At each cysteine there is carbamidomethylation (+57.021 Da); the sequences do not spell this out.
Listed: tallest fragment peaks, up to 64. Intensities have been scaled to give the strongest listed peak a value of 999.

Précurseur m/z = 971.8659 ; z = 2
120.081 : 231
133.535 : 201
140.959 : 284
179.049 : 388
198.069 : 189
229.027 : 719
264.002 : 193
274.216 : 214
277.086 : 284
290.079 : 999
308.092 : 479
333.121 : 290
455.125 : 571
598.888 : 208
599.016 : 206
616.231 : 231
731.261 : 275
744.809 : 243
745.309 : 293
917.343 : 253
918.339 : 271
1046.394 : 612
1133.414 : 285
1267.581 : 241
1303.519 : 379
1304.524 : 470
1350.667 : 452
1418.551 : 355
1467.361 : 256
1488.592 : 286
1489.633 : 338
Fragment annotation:
179.05  y1
308.09  y2
455.13  y3
616.23  b5
731.26  b6
917.34  b7
1046.39  b8
1133.41  b9
1303.52  b11
1488.59  b13
744.81  b13^2
290.08  y2-H2O
277.09  internal-M[Oxidation]E
333.12  internal-NAM[Oxidation]
745.31  b13^2 M+1
918.34  b7 M+1
1304.52  b11 M+1
Top candidate: KPDCDDWESGLNAM[Oxidation]EC 99%
Modified residues: oxidation on M14
Formula: C77H115N21O32S3
Share of listed intensity explained: 62%
Bond coverage: 9 of 15
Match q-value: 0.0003
Source protein: Ferritin heavy chain (FTH1, P02794)
Observed mass: 1941.717 Da
Cleavage: one end was not made by the enzyme

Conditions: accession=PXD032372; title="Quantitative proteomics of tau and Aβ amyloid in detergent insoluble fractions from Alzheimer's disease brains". Material from Homo sapiens was analysed. The sample: material: frontal cortex; clinical group: Alzheimer's disease. Digestion protease: trypsin. Precursors were fragmented using HCD; instrument: Orbitrap Eclipse.